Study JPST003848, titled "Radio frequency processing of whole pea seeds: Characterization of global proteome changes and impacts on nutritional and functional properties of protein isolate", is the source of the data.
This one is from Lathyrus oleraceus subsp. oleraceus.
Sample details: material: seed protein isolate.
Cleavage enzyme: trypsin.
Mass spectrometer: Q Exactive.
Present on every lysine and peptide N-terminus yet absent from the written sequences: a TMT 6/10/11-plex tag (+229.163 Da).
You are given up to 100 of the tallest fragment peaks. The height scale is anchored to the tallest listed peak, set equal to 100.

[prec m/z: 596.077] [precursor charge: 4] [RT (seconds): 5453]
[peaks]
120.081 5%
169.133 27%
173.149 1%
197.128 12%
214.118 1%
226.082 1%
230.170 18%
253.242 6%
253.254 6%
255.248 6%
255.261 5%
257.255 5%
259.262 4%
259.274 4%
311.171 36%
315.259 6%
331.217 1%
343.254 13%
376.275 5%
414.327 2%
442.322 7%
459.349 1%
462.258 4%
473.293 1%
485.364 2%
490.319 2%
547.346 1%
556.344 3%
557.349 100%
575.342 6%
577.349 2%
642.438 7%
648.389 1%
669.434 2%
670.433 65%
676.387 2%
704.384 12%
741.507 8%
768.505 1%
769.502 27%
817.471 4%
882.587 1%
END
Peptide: TMLELLNQLDGFEASNK - probable
Modified residues: only the fixed ones | Matched intensity: 15% | Protein match: 26S proteasome regulatory subunit 8 A (KIW84_072483, A0A9D4ZXA7) | Residues: 283-299 | Neutral mass: 2380.279 Da
Labelled peaks:
- intact tag, 230.170
- b4, 704.384
- b3, 575.342
- Imm-F, 120.081
- y1, 376.275
- b2, 462.258
- b5, 817.471
- y2, 490.319
- y3, 577.349
- a4, 676.387
- b1, 331.217
- a3, 547.346
- y4, 648.389
- y2-NH3, 473.293